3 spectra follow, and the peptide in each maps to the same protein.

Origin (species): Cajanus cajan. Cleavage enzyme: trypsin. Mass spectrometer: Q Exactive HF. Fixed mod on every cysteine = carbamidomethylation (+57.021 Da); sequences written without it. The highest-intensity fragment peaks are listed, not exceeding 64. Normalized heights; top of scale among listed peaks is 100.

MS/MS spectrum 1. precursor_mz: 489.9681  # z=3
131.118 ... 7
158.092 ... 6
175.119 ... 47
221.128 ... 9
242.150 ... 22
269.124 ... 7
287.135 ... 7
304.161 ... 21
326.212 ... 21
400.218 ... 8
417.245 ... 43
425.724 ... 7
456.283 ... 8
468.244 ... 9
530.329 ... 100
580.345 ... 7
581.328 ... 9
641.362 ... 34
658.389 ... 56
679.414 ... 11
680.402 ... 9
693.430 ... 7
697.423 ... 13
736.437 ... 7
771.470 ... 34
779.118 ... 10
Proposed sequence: QLKDLVLQLLER - 0.99
Annotation: 158.092 y1-NH3 | 175.119 y1 | 242.150 b2 | 287.135 y2-NH3 | 304.161 y2 | 400.218 y3-NH3 | 417.245 y3 | 456.283 internal KDLV | 468.244 b4-NH3 | 530.329 y4 | 580.345 b5-H2O | 581.328 b5-NH3 | 641.362 y5-NH3 | 658.389 y5 | 679.414 b6-H2O | 680.402 b6-NH3 | 697.423 b6 | 771.470 y6

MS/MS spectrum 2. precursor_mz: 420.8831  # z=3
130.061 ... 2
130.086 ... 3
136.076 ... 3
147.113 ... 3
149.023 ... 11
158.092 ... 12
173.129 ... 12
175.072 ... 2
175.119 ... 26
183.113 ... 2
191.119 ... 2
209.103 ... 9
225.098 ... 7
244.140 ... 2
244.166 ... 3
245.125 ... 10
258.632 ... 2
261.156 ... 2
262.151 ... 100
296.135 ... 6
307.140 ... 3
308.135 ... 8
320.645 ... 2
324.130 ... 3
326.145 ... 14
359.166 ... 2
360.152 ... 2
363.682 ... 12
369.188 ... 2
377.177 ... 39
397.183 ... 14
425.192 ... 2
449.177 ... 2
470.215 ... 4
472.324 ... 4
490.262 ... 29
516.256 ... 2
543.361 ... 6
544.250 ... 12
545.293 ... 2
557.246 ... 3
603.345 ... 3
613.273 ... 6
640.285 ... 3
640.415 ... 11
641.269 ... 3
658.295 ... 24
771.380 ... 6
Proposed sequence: TSHAFNILDSR - 0.99
Annotation: 158.092 y1-NH3 | 175.119 y1 | 209.103 internal HA | 225.098 internal SH | 244.140 y2-H2O | 245.125 y2-NH3 | 262.151 y2 | 296.135 internal SHA | 308.135 b3-H2O | 320.645 b6-H2O(2+) | 326.145 b3 | 359.166 y3-H2O | 360.152 y3-NH3 | 369.188 a4 | 377.177 y3 | 397.183 b4 | 470.215 internal HAFN | 490.262 y4 | 516.256 a5 | 544.250 b5 | 603.345 y5 | 640.285 b6-H2O | 641.269 b6-NH3 | 658.295 b6 | 771.380 b7

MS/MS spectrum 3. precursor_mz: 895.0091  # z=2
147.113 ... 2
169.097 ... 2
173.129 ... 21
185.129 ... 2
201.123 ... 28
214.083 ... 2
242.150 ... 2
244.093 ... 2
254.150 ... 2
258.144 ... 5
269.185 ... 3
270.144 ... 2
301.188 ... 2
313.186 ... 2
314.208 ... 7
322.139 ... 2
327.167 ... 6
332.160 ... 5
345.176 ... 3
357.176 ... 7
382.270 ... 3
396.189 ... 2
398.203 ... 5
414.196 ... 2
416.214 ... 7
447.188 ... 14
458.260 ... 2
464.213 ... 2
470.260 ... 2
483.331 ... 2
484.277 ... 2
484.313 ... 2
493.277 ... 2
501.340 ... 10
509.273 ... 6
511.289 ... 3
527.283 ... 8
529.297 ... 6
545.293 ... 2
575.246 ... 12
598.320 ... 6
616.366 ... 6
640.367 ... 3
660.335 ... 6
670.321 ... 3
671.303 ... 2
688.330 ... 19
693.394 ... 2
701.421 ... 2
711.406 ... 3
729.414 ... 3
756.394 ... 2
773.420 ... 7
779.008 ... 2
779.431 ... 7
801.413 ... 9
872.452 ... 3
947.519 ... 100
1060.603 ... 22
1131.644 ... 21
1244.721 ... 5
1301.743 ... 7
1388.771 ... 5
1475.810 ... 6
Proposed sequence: SLLSSGLAIPAYDQLLK - 0.99
Annotation: 147.113 y1 | 169.097 internal PA | 173.129 a2 | 185.129 internal LA | 201.123 b2 | 242.150 internal QL | 244.093 internal DQ | 258.144 internal SGL | 314.208 b3 | 332.160 internal PAY | 345.176 internal LSSG | 357.176 internal DQL | 447.188 internal PAYD | 470.260 b5-H2O | 483.331 y4-H2O | 484.313 y4-NH3 | 501.340 y4 | 527.283 b6-H2O | 545.293 b6 | 575.246 internal PAYDQ | 616.366 y5 | 640.367 b7-H2O | 688.330 internal PAYDQL | 701.421 a8 | 711.406 b8-H2O | 729.414 b8 | 779.431 y6 | 947.519 y8 | 1060.603 y9 | 1131.644 y10 | 1244.721 y11 | 1301.743 y12 | 1388.771 y13 | 1475.810 y14

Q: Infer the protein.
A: glycine--tRNA ligase (KK1_014330, A0A151SVV5).

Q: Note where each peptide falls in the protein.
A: SLLSSGLAIPAYDQLLK (294-310), TSHAFNILDSR (311-321), QLKDLVLQLLER (408-419).

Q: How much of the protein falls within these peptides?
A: 40 of 1044 residues (4%).